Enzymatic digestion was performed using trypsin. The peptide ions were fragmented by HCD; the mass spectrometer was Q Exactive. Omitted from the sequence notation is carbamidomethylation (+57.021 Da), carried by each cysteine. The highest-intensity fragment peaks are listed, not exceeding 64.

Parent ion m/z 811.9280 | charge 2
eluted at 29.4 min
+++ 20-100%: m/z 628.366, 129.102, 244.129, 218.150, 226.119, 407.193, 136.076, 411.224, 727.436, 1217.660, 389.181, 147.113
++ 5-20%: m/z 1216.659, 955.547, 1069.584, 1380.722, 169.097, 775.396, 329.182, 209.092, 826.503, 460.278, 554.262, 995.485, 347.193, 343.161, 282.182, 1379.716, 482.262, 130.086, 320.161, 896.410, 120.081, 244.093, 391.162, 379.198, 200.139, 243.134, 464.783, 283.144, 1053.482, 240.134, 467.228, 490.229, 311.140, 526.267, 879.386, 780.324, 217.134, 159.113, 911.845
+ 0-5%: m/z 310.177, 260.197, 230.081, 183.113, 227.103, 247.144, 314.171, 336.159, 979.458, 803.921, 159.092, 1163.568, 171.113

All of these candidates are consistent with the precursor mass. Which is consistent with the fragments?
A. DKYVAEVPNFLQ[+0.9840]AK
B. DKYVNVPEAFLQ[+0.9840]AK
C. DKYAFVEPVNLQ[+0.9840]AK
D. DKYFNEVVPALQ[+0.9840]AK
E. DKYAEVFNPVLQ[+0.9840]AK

Choice D, DKYFNEVVPALQ[+0.9840]AK.

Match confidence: 0.99
Fragment matches:
y1: 147.113
y2: 218.150
y3: 347.193
y4: 460.278
y6: 628.366
y7: 727.436
y8: 826.503
y9: 955.547
y10: 1069.584
y11: 1216.659
y12: 1379.716
b2: 244.129
b3: 407.193
b4: 554.262
b7: 896.410
b8: 995.485
b10: 1163.568
y1-H2O: 129.102
y1-NH3: 130.086
y2-H2O: 200.139
y3-H2O: 329.182
b2-H2O: 226.119
b2-NH3: 227.103
b3-H2O: 389.181
b6-NH3: 780.324
b7-NH3: 879.386
a3: 379.198
a4: 526.267
int PA: 169.097
int LQ[+0.9840]: 243.134
int NE: 244.093
int PAL: 282.182
int YF-CO: 283.144
int YF: 311.140
int ALQ[+0.9840]: 314.171
int NEV: 343.161
int FNE: 391.162
int PALQ[+0.9840]: 411.224
int PALQ[+0.9840]A: 482.262
int FNEV: 490.229
Imm-F: 120.081
Imm-Y: 136.076
y11+i: 1217.660
y12+i: 1380.722